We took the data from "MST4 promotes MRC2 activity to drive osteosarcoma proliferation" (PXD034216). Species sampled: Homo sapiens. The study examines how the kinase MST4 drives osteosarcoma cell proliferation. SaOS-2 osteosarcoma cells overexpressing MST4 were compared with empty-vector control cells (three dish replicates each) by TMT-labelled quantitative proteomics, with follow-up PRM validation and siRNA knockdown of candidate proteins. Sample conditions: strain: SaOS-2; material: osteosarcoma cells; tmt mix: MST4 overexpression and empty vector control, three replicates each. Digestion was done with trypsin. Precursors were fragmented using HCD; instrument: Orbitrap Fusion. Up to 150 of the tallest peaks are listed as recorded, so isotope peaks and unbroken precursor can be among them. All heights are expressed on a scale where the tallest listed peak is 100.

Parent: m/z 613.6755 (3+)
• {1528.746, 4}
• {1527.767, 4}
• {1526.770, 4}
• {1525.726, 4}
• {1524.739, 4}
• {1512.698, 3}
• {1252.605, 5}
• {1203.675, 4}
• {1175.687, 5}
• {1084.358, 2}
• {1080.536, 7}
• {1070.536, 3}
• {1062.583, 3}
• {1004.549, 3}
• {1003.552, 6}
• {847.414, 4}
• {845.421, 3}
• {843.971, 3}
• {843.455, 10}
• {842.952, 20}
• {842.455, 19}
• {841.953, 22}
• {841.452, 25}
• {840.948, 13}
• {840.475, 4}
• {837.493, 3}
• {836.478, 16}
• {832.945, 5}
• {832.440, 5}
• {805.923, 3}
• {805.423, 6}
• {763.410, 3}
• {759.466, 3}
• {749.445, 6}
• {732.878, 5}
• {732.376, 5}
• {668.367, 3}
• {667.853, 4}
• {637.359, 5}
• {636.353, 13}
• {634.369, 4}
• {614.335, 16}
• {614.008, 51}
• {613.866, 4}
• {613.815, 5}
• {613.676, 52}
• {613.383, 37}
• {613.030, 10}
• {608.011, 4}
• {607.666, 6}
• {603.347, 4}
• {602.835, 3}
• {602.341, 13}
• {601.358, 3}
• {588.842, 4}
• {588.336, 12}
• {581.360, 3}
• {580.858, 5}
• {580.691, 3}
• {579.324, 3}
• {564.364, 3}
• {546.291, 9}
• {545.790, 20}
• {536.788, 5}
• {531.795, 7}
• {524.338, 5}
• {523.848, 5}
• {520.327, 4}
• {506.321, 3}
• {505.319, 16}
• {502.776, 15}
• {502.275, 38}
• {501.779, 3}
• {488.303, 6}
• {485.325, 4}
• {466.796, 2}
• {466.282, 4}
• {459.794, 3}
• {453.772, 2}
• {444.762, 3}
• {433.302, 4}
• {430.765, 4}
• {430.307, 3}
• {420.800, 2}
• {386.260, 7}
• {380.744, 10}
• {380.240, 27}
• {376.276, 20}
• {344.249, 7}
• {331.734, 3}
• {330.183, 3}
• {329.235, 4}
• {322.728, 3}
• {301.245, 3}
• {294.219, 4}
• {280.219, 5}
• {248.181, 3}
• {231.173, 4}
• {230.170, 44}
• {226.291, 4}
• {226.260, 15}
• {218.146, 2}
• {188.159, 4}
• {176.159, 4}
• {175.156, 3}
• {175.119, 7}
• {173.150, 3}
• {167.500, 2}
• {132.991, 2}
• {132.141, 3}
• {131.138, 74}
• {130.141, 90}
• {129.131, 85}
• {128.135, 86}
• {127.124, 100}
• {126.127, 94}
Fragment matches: 376.276 y1 +K[TMT6plex], 505.319 y2 +E, 636.353 y3 +M, 749.445 y4 +L, 836.478 y5 +S, 1080.536 y7 +ED, 1252.605 y9 +GD, 294.219 b1^2 +[TMT6plex]-K[TMT6plex], 322.728 b2^2 +G, 759.466 b3 +D, 380.240 b3^2, 444.762 b4^2 +E, 1003.552 b5 +D, 502.275 b5^2, 545.790 b6^2 +S, 1203.675 b7 +L, 602.341 b7^2, 667.853 b8^2 +M, 732.376 b9^2 +E, 536.788 b6-H2O^2, 607.666 precursor-H2O^3, 608.011 precursor-NH3^3, 613.676 precursor^3, 230.170 cleaved tag, 126.127 reporter ion, 127.124 reporter ion, 128.135 reporter ion, 129.131 reporter ion, 130.141 reporter ion, 131.138 reporter ion, 132.141 reporter ion iso1, 231.173 cleaved tag iso1, 380.744 b3^2 iso1, 502.776 b5^2 iso1, 506.321 y2 iso1, 546.291 b6^2 iso1, 614.008 precursor^3 iso1, 637.359 y3 iso1, 732.878 b9^2 iso1, 1004.549 b5 iso1
Sequence: [TMT6plex]-K[TMT6plex]GDEDSLMEK[TMT6plex]
Match probability: 0.99
Theoretical neutral mass: 1838.0064 Da
Share of listed intensity explained: 69%
Cleavages seen: 9 of 9